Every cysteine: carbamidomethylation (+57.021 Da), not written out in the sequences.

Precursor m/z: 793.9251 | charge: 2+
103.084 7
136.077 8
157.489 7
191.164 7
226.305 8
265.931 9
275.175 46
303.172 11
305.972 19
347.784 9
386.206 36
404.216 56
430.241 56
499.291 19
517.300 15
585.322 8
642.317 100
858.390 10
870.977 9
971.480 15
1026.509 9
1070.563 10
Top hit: (+26.02)-LYTLVLTDPDAPSR
ID confidence: probable
Theoretical neutral mass: 1585.8352 Da
Precursor mass error: +0.3 ppm
Intensity explained: 80%
Protein's organism: Homo sapiens
Residues the ladder does not order: L1-Y2, T7-D8, P9-D10, A11-R14
Labelled peaks:
136.077  Y immonium
275.175  a2
303.172  b2
386.206  b3-H2O
404.216  b3
430.241  y4
499.291  b4-H2O
517.300  b4
642.317  y6
858.390  y8
971.480  y9
1070.563  y10

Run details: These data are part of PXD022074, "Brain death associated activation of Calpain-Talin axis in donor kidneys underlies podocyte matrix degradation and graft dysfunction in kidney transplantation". The sample under study is from Homo sapiens. Biopsies homogenised in RIPA with inhibitors; pools of five per outcome separated by SDS-PAGE, lanes cut into horizontal slices, in-gel reduction, alkylation and trypsin digestion; nano-UHPLC-MS/MS on Q Exactive HF, label-free. Sample conditions: run type: fraction series; material: kidney cortex biopsy, pooled; fraction: gel slice 20. Protein digestion was performed with trypsin. Recorded on Q Exactive HF.